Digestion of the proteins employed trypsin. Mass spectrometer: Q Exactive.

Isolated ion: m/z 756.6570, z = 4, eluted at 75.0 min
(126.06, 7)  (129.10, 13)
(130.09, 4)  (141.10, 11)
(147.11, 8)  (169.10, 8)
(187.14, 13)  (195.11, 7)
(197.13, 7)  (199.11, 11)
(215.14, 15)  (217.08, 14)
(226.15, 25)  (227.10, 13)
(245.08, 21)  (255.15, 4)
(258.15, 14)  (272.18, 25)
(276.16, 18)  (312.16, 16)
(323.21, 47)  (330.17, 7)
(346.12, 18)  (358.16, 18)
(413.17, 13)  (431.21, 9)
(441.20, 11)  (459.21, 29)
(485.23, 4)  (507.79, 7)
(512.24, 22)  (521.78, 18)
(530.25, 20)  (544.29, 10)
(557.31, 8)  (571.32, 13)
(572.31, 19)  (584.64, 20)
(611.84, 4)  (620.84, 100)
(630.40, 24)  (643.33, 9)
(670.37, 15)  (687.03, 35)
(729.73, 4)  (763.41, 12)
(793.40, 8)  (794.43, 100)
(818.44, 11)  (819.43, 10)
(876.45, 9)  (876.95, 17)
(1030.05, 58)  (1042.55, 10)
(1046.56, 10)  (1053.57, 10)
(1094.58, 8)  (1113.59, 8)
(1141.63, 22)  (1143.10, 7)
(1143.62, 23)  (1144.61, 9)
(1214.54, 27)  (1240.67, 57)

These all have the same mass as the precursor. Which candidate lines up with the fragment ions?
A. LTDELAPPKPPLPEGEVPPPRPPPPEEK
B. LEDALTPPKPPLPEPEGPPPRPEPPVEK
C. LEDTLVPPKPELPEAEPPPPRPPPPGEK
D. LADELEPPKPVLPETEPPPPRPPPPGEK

Result: A, LTDELAPPKPPLPEGEVPPPRPPPPEEK. The matched b and y ions number 20 for A, 11 for B, 4 for C and 2 for D.

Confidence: 98%
Peak labels:
129.10	y(1)-H2O
130.09	y(1)-NH3
141.10	int AP-CO
147.11	y(1)
169.10	int AP
187.14	a(2)
195.11	int PP
197.13	b(2)-H2O
199.11	int PE-CO
215.14	b(2)
217.08	int TD
226.15	int PK
227.10	int PE
245.08	int DE
258.15	y(2)-H2O
276.16	y(2)
312.16	b(3)-H2O
323.21	int PPK
330.17	b(3)
346.12	int TDE
358.16	int DEL
413.17	int PEGE
431.21	a(4)
441.20	b(4)-H2O
459.21	b(4)
485.23	y(4)-NH3
512.24	int PEGEV
571.32	b(11)-H2O(2+)
572.31	y(10)(2+)
584.64	y(16)(3+)
611.84	y(11)-H2O(2+)
620.84	y(11)(2+)
630.40	int PPKPPL
643.33	b(6)
670.37	y(12)(2+)
687.03	y(19)(3+)
729.73	y(20)(3+)
763.41	y(14)(2+)
793.40	y(7)
794.43	y(22)(3+)
819.43	b(8)-H2O
876.45	y(16)(2+)
876.95	y(16)(2+) M+1
1030.05	y(19)(2+)
1046.56	y(9)
1141.63	b(11)-H2O
1143.62	y(10)
1240.67	y(11)